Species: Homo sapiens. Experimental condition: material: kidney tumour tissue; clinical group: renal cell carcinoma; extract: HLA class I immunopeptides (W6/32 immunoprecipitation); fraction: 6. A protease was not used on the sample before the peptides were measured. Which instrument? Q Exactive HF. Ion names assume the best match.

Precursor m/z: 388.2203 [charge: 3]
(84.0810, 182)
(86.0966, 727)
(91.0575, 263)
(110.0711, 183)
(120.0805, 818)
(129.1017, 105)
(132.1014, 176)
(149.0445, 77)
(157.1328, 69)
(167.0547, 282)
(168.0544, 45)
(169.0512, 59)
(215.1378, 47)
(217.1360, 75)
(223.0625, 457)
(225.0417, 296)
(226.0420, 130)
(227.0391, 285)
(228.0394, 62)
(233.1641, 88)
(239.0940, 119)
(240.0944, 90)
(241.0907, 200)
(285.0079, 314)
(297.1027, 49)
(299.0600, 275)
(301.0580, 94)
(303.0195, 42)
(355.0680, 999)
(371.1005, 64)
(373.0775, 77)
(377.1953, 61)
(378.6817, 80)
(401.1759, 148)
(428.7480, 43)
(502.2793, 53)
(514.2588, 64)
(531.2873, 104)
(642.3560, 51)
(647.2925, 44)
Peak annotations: y1+ = 132.1014 | b3+ = 401.1759 | b4+ = 514.2588 | b5+ = 642.3560 | b6-H2O++ = 377.1953 | imm(K-NH3) = 84.0810 | imm(L/I) = 86.0966 | imm(F) = 120.0805
Proposed sequence: REDIKELFL, probability 0.98
Matched intensity: 30%
Bonds covered: 4 of 8
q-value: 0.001
Protein: Lymphocyte antigen 86 (LY86, O95711)
Protein's organism: Homo sapiens
Measured neutral mass: 1161.639 Da
Residues whose order the peaks leave open: R1-D3, E6-F8